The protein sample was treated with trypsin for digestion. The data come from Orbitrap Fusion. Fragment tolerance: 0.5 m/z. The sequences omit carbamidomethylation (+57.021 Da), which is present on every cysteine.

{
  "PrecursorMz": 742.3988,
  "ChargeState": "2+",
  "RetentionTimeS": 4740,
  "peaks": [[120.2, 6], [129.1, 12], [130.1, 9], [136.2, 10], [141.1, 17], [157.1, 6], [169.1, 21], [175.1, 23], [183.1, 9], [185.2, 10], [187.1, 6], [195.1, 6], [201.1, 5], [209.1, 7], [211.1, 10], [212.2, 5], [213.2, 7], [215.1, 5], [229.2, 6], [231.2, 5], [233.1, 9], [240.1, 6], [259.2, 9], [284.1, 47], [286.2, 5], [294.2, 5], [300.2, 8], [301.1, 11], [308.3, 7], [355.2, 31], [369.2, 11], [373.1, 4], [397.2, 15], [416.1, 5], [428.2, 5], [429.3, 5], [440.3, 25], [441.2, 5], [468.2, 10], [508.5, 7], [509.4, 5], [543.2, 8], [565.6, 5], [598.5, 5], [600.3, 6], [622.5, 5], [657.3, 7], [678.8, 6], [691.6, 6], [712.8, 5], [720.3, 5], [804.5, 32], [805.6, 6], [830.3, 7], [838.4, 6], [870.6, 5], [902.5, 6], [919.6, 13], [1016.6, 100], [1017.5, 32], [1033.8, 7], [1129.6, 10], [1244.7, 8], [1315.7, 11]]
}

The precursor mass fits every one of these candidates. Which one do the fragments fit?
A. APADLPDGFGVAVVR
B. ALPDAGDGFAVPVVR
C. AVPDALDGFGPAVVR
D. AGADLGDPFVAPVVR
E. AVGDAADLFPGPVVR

The answer is APADLPDGFGVAVVR, option A. b and y ions matched to peaks: 17 for A, 7 for B, 4 for C, 6 for D and 4 for E.

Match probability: 99%
Identified fragments:
120.2,imm(F)
141.1,a2
157.1,y1-H2O
169.1,b2
175.1,y1
240.1,b3
355.2,b4 or y3-H2O
440.3,a5
468.2,b5
600.3,y6
804.5,y8
805.6,y8 isotope
902.5,y9-NH3
919.6,y9
1016.6,y10
1017.5,y10 isotope
1129.6,y11
1244.7,y12
1315.7,y13